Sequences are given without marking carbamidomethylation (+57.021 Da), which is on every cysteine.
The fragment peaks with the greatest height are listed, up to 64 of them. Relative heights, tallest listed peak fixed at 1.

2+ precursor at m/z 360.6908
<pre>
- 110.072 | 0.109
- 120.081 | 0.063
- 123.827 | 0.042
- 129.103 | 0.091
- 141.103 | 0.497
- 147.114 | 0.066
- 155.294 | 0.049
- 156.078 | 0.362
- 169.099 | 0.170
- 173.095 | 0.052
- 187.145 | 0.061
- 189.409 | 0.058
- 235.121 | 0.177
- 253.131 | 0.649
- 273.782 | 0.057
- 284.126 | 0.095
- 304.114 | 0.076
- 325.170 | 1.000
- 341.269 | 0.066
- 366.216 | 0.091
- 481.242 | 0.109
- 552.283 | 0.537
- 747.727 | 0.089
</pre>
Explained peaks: y1 +H = 156.078, y2 +P = 253.131, y3 +L = 366.216, y4 +D = 481.242, y5 +A = 552.283, y6^2 +P = 325.170, b2 +AP = 169.099, y2-18 = 235.121, a2 = 141.103, internal-PAD = 284.126, immonium H = 110.072
Likeliest peptide: APADLPH, 0.99
Formula: C32H49N9O10
Precursor mass error: +9.4 ppm
Bonds covered: 6 of 6
Order taken from the database: none

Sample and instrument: The sample under study is from Homo sapiens. Fragmentation used: HCD.